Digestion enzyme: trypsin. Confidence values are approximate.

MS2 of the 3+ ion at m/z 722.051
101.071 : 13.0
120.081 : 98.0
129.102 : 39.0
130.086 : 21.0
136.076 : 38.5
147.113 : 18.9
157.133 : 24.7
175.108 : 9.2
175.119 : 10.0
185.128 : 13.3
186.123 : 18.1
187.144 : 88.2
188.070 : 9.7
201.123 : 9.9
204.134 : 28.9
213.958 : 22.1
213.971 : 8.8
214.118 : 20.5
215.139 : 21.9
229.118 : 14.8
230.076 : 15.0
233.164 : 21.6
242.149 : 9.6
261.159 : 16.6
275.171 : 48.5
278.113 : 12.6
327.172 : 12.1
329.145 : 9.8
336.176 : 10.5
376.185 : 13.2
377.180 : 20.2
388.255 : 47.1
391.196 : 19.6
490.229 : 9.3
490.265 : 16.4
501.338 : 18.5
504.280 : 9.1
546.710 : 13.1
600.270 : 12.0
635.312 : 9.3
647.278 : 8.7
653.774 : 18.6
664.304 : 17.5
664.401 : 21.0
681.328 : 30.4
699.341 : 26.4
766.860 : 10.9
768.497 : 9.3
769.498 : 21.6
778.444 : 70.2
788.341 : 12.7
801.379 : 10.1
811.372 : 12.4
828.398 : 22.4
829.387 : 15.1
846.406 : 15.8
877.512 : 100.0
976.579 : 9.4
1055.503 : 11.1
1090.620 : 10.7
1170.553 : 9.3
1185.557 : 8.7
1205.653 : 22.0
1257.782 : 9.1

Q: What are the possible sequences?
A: ENKNNVFIDNVVNYIIAGK
Confidence: 99%
Alternatives: none

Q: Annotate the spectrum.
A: y8 (877.512), F immonium (120.081), y7 (778.444), y3 (275.171), y4 (388.255), y1-H2O (129.102), Y immonium (136.076), b6-H2O (681.328), y2 (204.134), b6 (699.341), int. IA-CO (157.133), b7-H2O (828.398), y11 (1205.653), int. FI-CO (233.164), y1-NH3 (130.086), y6 (664.401), int. NV (214.118), int. VNY (377.180), int. NYI (391.196), y1 (147.113), y5 (501.338), y2-H2O (186.123), int. FI (261.159), int. VNYI (490.265), b7 (846.406), b7-NH3 (829.387), int. DN (230.076), int. ID (229.118), int. IA (185.128), int. FID (376.185), int. NY (278.113), b5 (600.270), y10 (1090.620), int. ID-CO (201.123), int. DNV (329.145), int. IAG (242.149), y9 (976.579), b10-H2O (1170.553), b11-H2O++ (635.312), int. FIDN (490.229), int. NYII (504.280)

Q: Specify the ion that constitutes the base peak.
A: m/z: 877.512 | Ion: y8 | Description: the last 8 residues (VNYIIAGK), charge 1+

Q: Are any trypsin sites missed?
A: 1 found, after K3.

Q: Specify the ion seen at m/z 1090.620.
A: Ion y10 is the peak at m/z 1090.620: the last 10 residues (NVVNYIIAGK), charge 1+.